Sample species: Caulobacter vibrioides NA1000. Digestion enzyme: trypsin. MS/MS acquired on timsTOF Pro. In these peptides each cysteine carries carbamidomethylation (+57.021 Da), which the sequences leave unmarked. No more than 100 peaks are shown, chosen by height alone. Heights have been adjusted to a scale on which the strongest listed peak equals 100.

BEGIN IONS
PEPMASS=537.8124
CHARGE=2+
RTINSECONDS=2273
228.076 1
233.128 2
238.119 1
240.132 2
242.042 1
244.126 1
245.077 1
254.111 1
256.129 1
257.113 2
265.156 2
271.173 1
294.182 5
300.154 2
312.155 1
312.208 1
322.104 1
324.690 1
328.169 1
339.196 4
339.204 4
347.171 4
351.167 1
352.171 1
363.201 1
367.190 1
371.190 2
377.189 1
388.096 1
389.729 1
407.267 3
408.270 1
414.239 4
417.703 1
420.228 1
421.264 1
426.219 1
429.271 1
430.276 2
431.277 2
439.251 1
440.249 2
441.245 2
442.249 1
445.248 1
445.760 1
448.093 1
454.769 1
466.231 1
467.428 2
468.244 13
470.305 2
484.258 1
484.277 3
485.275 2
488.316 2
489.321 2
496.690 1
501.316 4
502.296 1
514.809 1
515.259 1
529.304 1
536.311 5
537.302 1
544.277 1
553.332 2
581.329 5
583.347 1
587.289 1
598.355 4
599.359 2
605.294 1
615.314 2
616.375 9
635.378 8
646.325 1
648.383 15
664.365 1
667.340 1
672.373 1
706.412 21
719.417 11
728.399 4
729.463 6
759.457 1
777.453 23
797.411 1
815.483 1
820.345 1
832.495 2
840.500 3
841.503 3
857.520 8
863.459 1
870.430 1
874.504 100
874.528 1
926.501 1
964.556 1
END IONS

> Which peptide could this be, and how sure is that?
LSPAAVEIFK (firm)

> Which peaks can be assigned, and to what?
m/z 238.119: internal-SPA-18
m/z 256.129: internal-SPA
m/z 294.182: y2
m/z 300.154: internal-AVE
m/z 339.204: internal-PAAV
m/z 371.190: internal-AAVE
m/z 407.267: y3
m/z 408.270: y3 isotope
m/z 440.249: b5
m/z 468.244: internal-PAAVE
m/z 529.304: parent-17^2
m/z 581.329: internal-PAAVEI
m/z 635.378: y5
m/z 706.412: y6
m/z 777.453: y7
m/z 874.504: y8

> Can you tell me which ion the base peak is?
m/z: 874.504 | Ion: y8 | Description: the last 8 residues (PAAVEIFK), charge 1+

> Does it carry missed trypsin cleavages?
No site was missed.